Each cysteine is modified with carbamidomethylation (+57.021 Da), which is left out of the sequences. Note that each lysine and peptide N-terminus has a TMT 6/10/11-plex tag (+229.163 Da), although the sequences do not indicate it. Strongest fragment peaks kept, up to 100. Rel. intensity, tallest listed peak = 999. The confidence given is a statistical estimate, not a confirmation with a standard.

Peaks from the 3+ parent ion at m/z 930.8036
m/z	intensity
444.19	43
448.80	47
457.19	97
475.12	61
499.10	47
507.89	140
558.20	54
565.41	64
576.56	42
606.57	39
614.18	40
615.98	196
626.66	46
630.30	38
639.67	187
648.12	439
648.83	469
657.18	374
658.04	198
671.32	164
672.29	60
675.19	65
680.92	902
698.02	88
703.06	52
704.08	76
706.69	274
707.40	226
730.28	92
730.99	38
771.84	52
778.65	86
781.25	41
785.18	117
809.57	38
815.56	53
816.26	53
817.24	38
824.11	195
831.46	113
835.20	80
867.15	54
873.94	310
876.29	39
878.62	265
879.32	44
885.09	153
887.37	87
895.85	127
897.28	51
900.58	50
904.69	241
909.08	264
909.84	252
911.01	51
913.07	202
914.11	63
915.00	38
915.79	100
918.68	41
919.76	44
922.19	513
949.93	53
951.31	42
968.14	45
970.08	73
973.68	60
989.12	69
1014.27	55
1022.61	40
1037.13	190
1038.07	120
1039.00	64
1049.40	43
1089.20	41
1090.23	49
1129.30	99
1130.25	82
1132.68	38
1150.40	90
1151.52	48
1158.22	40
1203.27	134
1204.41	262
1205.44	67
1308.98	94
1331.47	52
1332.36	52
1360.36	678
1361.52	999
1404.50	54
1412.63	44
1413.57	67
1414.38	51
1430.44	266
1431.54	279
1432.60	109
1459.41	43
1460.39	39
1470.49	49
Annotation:
mz,ion
475.12,y3
675.19,y5
835.20,y6
1037.13,y8
1150.40,y9
1360.36,y11
680.92,y11(2+)
1459.41,y12
730.28,y12(2+)
831.46,y14(2+)
444.19,b2
558.20,b3
671.32,b4
785.18,b5
1014.27,b7
1129.30,b8
1331.47,b10
1430.44,b11
1308.98,b21(2+)
706.69,b11-18(2+)
457.19,b6(2+) or y3-18
672.29,b4 M+1
1038.07,y8 M+1
1130.25,b8 M+1
1151.52,y9 M+1
1332.36,b10 M+1
1431.54,b11 M+1
1460.39,y12 M+1
Suggested sequence: TININQTDTTVPLLSDCAEYHR
Posterior probability: 99%
Mass error: +1.2 ppm
Matched intensity: 33%
Cleavages seen: 14 of 21

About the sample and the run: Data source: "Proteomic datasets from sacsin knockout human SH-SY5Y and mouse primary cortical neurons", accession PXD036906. Material from Mus musculus was analysed. Protein digestion was performed with trypsin. The spectra were recorded with CID fragmentation. Fragment tolerance: 0.5 m/z.